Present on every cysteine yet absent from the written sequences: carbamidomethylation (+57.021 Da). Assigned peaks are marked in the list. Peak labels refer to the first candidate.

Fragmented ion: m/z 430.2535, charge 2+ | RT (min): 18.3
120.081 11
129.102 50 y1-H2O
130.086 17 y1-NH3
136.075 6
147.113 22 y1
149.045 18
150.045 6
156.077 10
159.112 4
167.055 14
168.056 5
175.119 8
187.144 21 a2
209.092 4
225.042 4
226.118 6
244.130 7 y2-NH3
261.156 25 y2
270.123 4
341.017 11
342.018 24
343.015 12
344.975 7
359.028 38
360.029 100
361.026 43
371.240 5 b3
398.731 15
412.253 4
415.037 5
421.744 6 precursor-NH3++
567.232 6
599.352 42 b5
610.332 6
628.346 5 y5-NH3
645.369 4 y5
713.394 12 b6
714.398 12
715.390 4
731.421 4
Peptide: TIRLDNK
Reliability: 90%
Other contenders: none close
Modifications: none | Explained intensity: 36% | Cleavages seen: 4 of 6 | Organism: Dicentrarchus labrax | Measured neutral mass: 858.492 Da

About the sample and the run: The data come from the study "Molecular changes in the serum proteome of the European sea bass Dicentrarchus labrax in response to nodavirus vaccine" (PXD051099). The sample is from Dicentrarchus labrax. Sample conditions: material: blood serum. The peptides come from proteins digested with trypsin. Instrument | Orbitrap Exploris 480.